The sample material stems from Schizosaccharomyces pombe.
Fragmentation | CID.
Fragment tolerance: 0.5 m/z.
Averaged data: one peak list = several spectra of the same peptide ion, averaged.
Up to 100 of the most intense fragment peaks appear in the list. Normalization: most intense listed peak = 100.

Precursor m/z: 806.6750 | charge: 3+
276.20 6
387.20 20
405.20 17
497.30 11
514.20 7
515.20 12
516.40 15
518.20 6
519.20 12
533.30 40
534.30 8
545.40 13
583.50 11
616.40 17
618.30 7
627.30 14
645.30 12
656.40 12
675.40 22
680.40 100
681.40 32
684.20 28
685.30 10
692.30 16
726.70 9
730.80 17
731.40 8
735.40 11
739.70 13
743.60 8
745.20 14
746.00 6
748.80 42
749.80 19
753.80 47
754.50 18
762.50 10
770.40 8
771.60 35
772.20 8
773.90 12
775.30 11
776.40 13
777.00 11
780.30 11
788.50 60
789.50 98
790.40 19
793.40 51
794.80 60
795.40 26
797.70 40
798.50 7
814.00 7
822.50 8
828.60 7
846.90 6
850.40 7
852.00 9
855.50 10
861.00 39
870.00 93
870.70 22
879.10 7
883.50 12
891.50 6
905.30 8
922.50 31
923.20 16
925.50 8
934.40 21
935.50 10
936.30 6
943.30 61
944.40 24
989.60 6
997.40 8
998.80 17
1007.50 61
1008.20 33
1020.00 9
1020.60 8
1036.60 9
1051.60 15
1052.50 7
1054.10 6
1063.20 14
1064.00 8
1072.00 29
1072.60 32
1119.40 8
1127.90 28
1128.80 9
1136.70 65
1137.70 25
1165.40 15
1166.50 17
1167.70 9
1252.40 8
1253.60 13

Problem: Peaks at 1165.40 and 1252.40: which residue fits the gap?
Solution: Delta = 87.00; match: serine (S) (residue mass 87.03).

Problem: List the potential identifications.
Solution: LEHPEEDGEESDEELFQEEK (very strong)

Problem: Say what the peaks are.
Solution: 276.20 is y(2); 387.20 is y(3)-H2O; 405.20 is y(3); 515.20 is y(4)-H2O; 533.30 is y(4); 534.30 is y(4) iso1; 583.50 is b(10)^2+; 675.40 is b(12)-H2O^2+; 680.40 is y(5); 681.40 is y(5) iso1; 684.20 is b(12)^2+; 692.30 is y(11)^2+; 735.40 is b(6); 748.80 is b(13)^2+; 793.40 is y(6); 850.40 is b(7); 861.00 is b(15)-H2O^2+; 870.00 is b(15)^2+; 922.50 is y(7); 943.30 is b(16)^2+; 1007.50 is b(17)^2+; 1020.00 is y(17)^2+; 1036.60 is b(9); 1051.60 is y(8); 1052.50 is y(8) iso1; 1063.20 is b(18)-H2O^2+; 1072.00 is b(18)^2+; 1136.70 is b(19)^2+; 1165.40 is b(10); 1166.50 is y(9); 1167.70 is y(9) iso1; 1252.40 is b(11); 1253.60 is y(10)

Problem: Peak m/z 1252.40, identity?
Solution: The ion b(11) gives the peak at m/z 1252.40; it corresponds to the first 11 residues (LEHPEEDGEES), charge 1+.

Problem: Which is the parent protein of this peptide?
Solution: Probable peptidyl-prolyl cis-trans isomerase C27F1.06c (SPAC27F1.06c, Q10175), residues 59 to 78.